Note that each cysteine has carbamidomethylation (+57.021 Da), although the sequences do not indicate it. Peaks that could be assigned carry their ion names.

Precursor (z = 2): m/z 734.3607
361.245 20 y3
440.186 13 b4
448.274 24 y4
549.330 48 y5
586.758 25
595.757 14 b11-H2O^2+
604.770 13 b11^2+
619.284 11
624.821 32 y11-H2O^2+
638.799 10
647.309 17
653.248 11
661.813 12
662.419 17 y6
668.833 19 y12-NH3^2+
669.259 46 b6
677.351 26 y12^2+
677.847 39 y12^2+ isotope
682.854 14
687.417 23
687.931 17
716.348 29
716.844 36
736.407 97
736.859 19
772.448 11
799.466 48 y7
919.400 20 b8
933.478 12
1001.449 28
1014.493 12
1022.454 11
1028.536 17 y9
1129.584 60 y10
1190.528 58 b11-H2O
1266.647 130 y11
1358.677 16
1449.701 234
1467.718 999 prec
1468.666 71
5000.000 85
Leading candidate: NSHTNDHLTSTLK
Reliability: 0.99
PTMs: none; Elemental formula: C60H98N20O23; Mass error: -3.1 ppm; Bonds covered: 10 of 12; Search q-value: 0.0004; Source protein: BLOC-1-related complex subunit 7 (EDS130_LOCUS25123, A0A813ZC53); Position in protein: 42-54; Precursor neutral mass: 1466.707 Da; Residues the ladder does not order: N5-D6, L12-K13

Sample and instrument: The origin of the sample is Adineta vaga. Protease for the digest: trypsin. Instrument for these spectra: timsTOF Pro.